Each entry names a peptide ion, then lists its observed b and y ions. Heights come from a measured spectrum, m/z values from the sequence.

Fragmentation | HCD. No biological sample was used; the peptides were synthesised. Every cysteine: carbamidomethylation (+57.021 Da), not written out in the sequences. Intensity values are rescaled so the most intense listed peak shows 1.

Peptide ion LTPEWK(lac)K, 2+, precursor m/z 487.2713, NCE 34
147.113|0.137 <y1>
215.139|0.316 <b2>
347.229|0.359 <y2>
380.205|1.000 <y5²⁺>
430.729|0.024 <y6²⁺>
533.308|0.665 <y3>
662.351|0.449 <y4>
759.404|0.811 <y5>
860.451|0.045 <y6>

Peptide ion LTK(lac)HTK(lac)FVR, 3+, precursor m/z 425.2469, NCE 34
175.119|0.499 <y1>
215.139|0.080 <b2>
274.187|0.124 <y2>
276.661|0.013 <b4²⁺>
361.713|0.032 <y5²⁺>
421.256|0.146 <y3>
430.243|0.594 <y6²⁺>
530.301|0.248 <y7²⁺>
550.311|0.019 <b8²⁺>
580.825|0.256 <y8²⁺>
621.372|0.375 <y4>
722.420|1.000 <y5>
859.478|0.935 <y6>
1059.595|0.015 <y7>

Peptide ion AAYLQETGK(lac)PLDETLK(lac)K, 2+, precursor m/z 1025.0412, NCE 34
143.081|0.027 <b2>
147.113|0.061 <y1>
306.145|0.508 <b3>
347.229|0.225 <y2>
419.229|0.088 <b4>
460.313|0.093 <y3>
508.287|0.012 <y8²⁺>
547.287|0.028 <b5>
561.361|0.135 <y4>
676.330|0.044 <b6>
690.403|0.169 <y5>
777.378|0.022 <b7>
795.388|0.015 <b14²⁺>
805.430|0.136 <y6>
918.514|0.028 <y7>
1015.567|1.000 <y8>
1034.515|0.037 <b9>
1215.683|0.114 <y9>
1272.705|0.237 <y10>
1373.752|0.258 <y11>
1502.795|0.147 <y12>
1630.853|0.058 <y13>

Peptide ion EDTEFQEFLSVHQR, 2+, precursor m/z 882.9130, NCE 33
175.119|0.357 <y1>
245.077|0.250 <b2>
303.178|0.292 <y2>
346.124|0.209 <b3>
440.236|0.554 <y3>
475.167|0.158 <b4>
539.305|0.241 <y4>
572.299|0.030 <y9²⁺>
622.235|0.094 <b5>
626.337|0.895 <y5>
645.833|0.071 <y10²⁺>
739.421|0.575 <y6>
750.294|0.047 <b6>
760.878|0.038 <y12²⁺>
879.337|0.079 <b7>
886.489|0.961 <y7>
1015.532|1.000 <y8>
1143.591|0.897 <y9>
1290.659|0.620 <y10>
1419.702|0.119 <y11>
1520.749|0.043 <y12>

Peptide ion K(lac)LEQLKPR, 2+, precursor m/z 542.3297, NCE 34
175.119|0.167 <y1>
272.172|0.404 <y2>
314.207|0.221 <b2>
321.208|0.011 <y5²⁺>
385.730|0.046 <y6²⁺>
400.267|0.213 <y3>
442.272|0.070 <y7²⁺>
443.250|0.179 <b3>
513.351|0.188 <y4>
571.309|0.075 <b4>
641.409|0.316 <y5>
684.393|0.037 <b5>
770.452|1.000 <y6>
883.536|0.348 <y7>

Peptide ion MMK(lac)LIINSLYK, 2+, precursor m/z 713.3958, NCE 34
147.113|0.204 <y1>
263.088|0.140 <b2>
310.176|0.343 <y2>
423.260|0.102 <y3>
463.204|1.000 <b3>
502.269|0.013 <b8²⁺>
510.292|0.186 <y4>
576.288|0.124 <b4>
582.355|0.037 <y9²⁺>
624.335|0.314 <y5>
689.372|0.054 <b5>
737.419|0.587 <y6>
802.457|0.018 <b6>
850.503|0.806 <y7>
963.587|0.827 <y8>
1163.703|0.406 <y9>
1294.744|0.074 <y10>

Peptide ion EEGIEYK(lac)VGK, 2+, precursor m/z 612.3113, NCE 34
147.113|0.178 <y1>
204.134|0.479 <y2>
259.092|0.148 <b2>
303.203|0.575 <y3>
316.114|0.159 <b3>
429.198|0.019 <b4>
503.319|0.405 <y4>
666.382|0.622 <y5>
795.425|1.000 <y6>
908.509|0.076 <y7>
965.530|0.356 <y8>
1094.573|0.027 <y9>

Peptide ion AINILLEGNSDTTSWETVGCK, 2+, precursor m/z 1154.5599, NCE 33
147.113|0.134 <y1>
185.128|0.338 <b2>
299.171|1.000 <b3>
307.143|0.148 <y2>
364.165|0.411 <y3>
412.255|0.456 <b4>
463.233|0.179 <y4>
525.340|0.108 <b5>
564.281|0.320 <y5>
638.424|0.068 <b6>
693.324|0.201 <y6>
879.403|0.099 <y7>
966.435|0.153 <y8>
1067.483|0.050 <y9>
1541.654|0.065 <y14>
1670.696|0.084 <y15>

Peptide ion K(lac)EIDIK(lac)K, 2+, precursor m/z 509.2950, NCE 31
147.113|0.826 <y1>
330.166|0.768 <b2>
347.229|0.427 <y2>
443.250|0.096 <b3>
460.313|0.571 <y3>
558.277|0.211 <b4>
575.340|0.483 <y4>
671.361|0.041 <b5>
688.424|1.000 <y5>
817.467|0.274 <y6>
871.477|0.013 <b6>

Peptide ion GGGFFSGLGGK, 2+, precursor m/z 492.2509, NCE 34
115.050|0.097 <b2>
147.113|0.124 <y1>
172.072|0.130 <b3>
204.134|0.145 <y2>
261.156|0.460 <y3>
319.140|0.055 <b4>
374.240|0.107 <y4>
431.261|0.364 <y5>
518.293|0.823 <y6>
665.362|1.000 <y7>
812.430|0.095 <y8>
869.452|0.059 <y9>